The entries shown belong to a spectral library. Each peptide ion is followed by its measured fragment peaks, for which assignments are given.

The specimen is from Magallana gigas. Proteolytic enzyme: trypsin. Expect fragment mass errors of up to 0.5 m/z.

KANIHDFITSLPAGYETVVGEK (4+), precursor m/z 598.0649
[
432.3	133 "y4+";
446.8	167;
470.4	142 "b8++ or b13+++";
489.4	258;
534.5	151;
543.8	328 "b15+++";
555.4	144;
561.3	129;
566.4	250;
568.4	144;
571.5	180;
575.4	508 "y11++";
579.3	141;
580.3	178;
585.9	261;
586.8	388 "b16+++";
588.5	242;
589.3	303;
612.0	313 "b11-H2O++";
614.5	125;
620.9	1000 "b11++";
632.4	307 "y6+";
647.5	396;
653.5	142;
686.6	292;
696.1	235;
704.8	183;
705.5	271;
733.5	706 "b14++";
741.5	238;
742.6	146;
746.6	158;
748.5	186;
754.8	145;
755.4	138;
761.4	220 "y7+";
798.1	256;
815.1	230 "b15++";
839.5	269;
879.7	170 "b16++"
]
Conf.: 0.99

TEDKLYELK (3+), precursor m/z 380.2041
[
187.1	34;
194.7	33;
203.1	101 "a2+";
230.2	99;
231.1	110 "b2+";
260.2	101 "y2+";
280.3	46;
316.4	119;
319.5	56;
333.4	42 "y5++";
338.3	78;
354.0	293;
362.0	110;
363.0	40;
368.4	138;
370.9	550;
371.9	50;
373.5	73;
374.3	176 "parent-H2O+++";
387.8	442;
397.4	42 "y6++";
418.5	54;
425.4	204;
426.4	172;
439.3	39;
440.4	58 "b7++";
446.0	50;
454.9	1000 "y7++";
455.9	57;
469.4	144;
473.9	55;
484.4	47;
503.8	100;
510.4	287 "y8-H2O++";
511.4	34;
519.4	387 "y8++";
520.4	42;
529.4	62;
545.3	48;
552.2	87 "y4+"
]
Conf.: 0.99

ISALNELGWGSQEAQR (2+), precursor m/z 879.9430
[
503.2	82 "y4+";
611.3	118 "b6-NH3+";
628.3	71 "b6+";
631.3	83 "y5+";
718.3	119 "y6+";
724.5	98 "b7-NH3+";
741.4	105 "b7+";
775.4	558 "y7+";
776.4	149 "y7+ iso1";
779.7	73;
806.5	84;
838.7	70;
844.8	1000;
845.5	87;
847.5	76;
848.5	112;
853.3	78;
854.2	92;
861.6	178;
862.5	181;
867.1	82;
868.2	69;
870.3	140;
871.1	284 "parent-H2O++";
961.4	276 "y8+";
962.4	110 "y8+ iso1";
966.5	74 "b9-H2O+";
967.5	79 "b9-NH3+";
984.5	139 "b9+";
985.6	80 "b9+ iso1";
986.7	75;
992.1	100;
1018.4	618 "y9+";
1019.5	206 "y9+ iso1";
1027.6	78;
1131.5	229 "y10+";
1132.5	116 "y10+ iso1";
1256.5	73 "b12+";
1260.6	87 "y11+";
1374.6	77 "y12+"
]
Conf.: 0.99